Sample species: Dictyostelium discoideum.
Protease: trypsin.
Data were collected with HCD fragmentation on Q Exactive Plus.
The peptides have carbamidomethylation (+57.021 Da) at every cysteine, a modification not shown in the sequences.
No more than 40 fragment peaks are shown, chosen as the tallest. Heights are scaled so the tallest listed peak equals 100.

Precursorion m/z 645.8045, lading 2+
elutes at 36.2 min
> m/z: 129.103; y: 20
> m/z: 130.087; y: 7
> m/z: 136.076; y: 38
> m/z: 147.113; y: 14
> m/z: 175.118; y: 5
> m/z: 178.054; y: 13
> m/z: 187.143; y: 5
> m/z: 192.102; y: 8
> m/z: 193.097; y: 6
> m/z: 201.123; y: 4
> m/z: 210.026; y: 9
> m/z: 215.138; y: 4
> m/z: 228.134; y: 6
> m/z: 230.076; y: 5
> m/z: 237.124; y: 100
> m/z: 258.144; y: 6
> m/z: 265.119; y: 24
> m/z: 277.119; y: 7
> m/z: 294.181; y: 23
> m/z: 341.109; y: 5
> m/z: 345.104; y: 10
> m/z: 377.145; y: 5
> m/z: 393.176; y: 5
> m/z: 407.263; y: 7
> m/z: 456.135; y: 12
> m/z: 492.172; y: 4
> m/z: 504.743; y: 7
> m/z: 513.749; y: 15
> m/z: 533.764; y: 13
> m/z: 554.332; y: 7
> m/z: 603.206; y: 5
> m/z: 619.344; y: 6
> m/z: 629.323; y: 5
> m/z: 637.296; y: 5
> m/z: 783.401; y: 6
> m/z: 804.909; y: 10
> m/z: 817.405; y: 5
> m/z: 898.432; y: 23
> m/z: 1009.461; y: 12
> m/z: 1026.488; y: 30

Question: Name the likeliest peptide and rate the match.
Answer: {"TYQDNDFIFK": "99%"}

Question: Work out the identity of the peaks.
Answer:
147.113 y1
294.181 y2
407.263 y3
554.332 y4
783.401 y6
898.432 y7
1026.488 y8
513.749 y8++
265.119 b2
393.176 b3
129.103 y1-H2O
130.087 y1-NH3
1009.461 y8-NH3
504.743 y8-H2O++
237.124 a2
637.296 prec-NH3++
230.076 internal-DN
345.104 internal-DND
377.145 internal-NDF
492.172 internal-DNDF
136.076 imm(Y)

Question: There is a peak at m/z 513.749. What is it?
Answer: m/z 513.749, ion y8++, the last 8 residues (QDNDFIFK), charge 2+.

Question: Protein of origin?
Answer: BP74 N-terminal domain-containing protein (DDB_G0271074, Q55BW8), residues 29 to 38.

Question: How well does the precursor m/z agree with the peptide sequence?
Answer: Using the theoretical m/z of 645.8037, one obtains an error of +1.3 ppm.

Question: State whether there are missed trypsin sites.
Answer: Zero.